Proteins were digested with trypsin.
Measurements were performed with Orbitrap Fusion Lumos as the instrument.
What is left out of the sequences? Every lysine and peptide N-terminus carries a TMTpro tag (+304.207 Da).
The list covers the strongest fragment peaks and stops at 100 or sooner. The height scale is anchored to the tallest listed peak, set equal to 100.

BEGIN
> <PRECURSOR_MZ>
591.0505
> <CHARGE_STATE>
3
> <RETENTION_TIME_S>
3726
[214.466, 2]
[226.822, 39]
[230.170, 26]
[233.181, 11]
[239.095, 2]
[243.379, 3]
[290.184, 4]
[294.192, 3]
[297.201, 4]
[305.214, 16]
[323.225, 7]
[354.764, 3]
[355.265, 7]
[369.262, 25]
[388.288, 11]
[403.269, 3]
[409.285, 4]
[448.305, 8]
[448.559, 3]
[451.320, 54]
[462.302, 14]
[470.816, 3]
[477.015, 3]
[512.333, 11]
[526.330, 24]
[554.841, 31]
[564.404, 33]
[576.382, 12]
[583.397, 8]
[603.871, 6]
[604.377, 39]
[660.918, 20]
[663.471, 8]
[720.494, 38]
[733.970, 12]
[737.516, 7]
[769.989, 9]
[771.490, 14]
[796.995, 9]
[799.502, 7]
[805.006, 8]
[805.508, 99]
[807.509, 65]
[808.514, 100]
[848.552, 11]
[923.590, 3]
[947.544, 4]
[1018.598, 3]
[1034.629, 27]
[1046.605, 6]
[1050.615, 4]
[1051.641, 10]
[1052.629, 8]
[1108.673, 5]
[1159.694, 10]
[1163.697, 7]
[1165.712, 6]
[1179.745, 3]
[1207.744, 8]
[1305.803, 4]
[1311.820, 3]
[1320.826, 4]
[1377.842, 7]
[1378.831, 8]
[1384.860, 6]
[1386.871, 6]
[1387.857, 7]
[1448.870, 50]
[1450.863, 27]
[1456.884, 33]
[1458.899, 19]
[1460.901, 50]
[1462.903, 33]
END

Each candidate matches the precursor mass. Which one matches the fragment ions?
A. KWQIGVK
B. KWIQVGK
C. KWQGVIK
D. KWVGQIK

C fits best. b and y ions with a match: 12 for A, 9 for B, 17 for C and 12 for D.

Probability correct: 99%
Assigned peaks:
- whole tag, 305.21
- b1(2+), 369.26
- y1, 451.32
- b2(2+), 462.30
- b3(2+), 526.33
- b4(2+), 554.84
- y2, 564.40
- b5(2+), 604.38
- b6(2+), 660.92
- y3, 663.47
- y4, 720.49
- b1, 737.52
- y5, 848.55
- b2, 923.59
- y6, 1034.63
- b4, 1108.67
- a5, 1179.75
- b5, 1207.74
- b6, 1320.83